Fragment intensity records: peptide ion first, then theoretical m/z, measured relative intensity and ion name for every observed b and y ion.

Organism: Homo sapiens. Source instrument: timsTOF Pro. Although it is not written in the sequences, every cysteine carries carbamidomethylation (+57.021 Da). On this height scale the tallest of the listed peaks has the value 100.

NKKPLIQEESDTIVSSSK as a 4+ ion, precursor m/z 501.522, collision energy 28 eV
254.1423 39% = y5 2+; 321.1768 64% = y3; 408.2089 96% = y4;
468.2929 47% = b4; 476.2847 55% = b8 2+; 507.2773 100% = y5;
540.8060 76% = b9 2+; 581.3770 49% = b5; 584.3220 76% = b10 2+;
620.3614 18% = y6; 641.8355 55% = b11 2+; 692.3594 71% = b12 2+;
694.4610 34% = b6; 822.5196 47% = b7; 885.4677 43% = b16 2+;
1080.6047 17% = b9

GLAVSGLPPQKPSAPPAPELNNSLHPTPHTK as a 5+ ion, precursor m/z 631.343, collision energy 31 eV
242.1499 47% = b3; 341.2183 62% = b4; 385.2194 64% = y3;
409.2194 85% = y7 2+; 482.2722 45% = y4; 485.2718 61% = b6;
566.2989 100% = y10 2+; 583.3198 73% = y5; 598.3559 50% = b7;
623.3204 68% = y11 2+; 652.3721 65% = b14 2+; 679.8624 74% = y12 2+;
680.3726 25% = y6; 792.9101 87% = y14 2+; 817.4315 27% = y7;
828.4286 72% = y15 2+; 876.9550 45% = y16 2+; 925.4814 49% = y17 2+;
1048.6150 45% = b11; 1053.0424 70% = y20 2+; 1068.5760 44% = b22 2+;
1232.6997 29% = b13

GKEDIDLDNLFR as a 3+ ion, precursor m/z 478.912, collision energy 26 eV
322.1874 43% = y2; 329.6558 60% = b6 2+; 430.1932 67% = b4;
435.2714 57% = y3; 543.2773 37% = b5; 549.3143 64% = y4;
658.3043 100% = b6; 664.3413 69% = y5; 771.3883 33% = b7;
777.4254 14% = y6; 886.4153 38% = b8; 892.4523 33% = y7;
1000.4582 36% = b9